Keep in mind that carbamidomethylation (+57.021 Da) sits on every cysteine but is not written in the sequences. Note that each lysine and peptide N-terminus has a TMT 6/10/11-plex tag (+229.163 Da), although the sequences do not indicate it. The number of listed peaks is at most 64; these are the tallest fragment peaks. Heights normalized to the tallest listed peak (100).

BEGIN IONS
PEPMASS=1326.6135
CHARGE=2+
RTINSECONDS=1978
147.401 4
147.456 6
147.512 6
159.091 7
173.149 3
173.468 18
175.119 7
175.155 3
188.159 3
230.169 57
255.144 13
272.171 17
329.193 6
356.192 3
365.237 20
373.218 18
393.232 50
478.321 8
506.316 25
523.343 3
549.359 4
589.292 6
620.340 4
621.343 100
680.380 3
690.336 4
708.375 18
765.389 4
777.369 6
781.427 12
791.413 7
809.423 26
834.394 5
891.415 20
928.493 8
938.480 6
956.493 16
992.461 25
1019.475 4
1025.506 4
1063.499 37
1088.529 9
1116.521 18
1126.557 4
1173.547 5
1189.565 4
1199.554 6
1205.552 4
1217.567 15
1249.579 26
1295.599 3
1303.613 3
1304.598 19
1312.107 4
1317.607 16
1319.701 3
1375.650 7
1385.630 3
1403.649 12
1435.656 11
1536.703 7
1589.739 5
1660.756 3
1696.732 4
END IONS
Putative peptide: YLDSTFCTWWATGGSTSETPR
Chance of being right: 0.99
Runners-up: none
Modified residues: only the fixed ones
Calculated monoisotopic mass: 2651.2165 Da
Precursor error: -1.5 ppm
Matched intensity: 85%
Cleavages seen: 19 of 20
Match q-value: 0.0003
From protein: Trehalase (CTHT_0056580, G0SCB0)
Position in protein: 562-582
Species: Chaetomium thermophilum
Neutral mass: 2651.212 Da
Explained peaks:
- b3, 621.34
- whole tag, 230.17
- b1, 393.23
- y11, 1063.50
- y12, 1249.58
- b5, 809.42
- y10, 992.46
- b2, 506.32
- y9, 891.42
- a1, 365.24
- y3, 373.22
- b7, 1116.52
- b4, 708.38
- y2, 272.17
- b6, 956.49
- precursor-H2O^2, 1317.61
- b8, 1217.57
- y2-NH3, 255.14
- a5, 781.43
- b9, 1403.65
- y13, 1435.66
- a7, 1088.53
- a6, 928.49
- a2, 478.32
- y14, 1536.70
- b5-H2O, 791.41
- y1, 175.12
- a9, 1375.65
- imm(W), 159.09
- b8-H2O, 1199.55
- y5, 589.29
- y7, 777.37
- b6-H2O, 938.48
- y8, 834.39
- b10, 1589.74
- y6, 690.34
- y15, 1696.73
- b9-H2O, 1385.63
- a4, 680.38
- b11, 1660.76
- y3-NH3, 356.19

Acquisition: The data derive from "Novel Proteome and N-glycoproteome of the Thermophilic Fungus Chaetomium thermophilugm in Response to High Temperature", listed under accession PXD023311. The analysed material came from Thermochaetoides thermophila. The protease here was trypsin. Which instrument and fragmentation? Q Exactive Plus and HCD.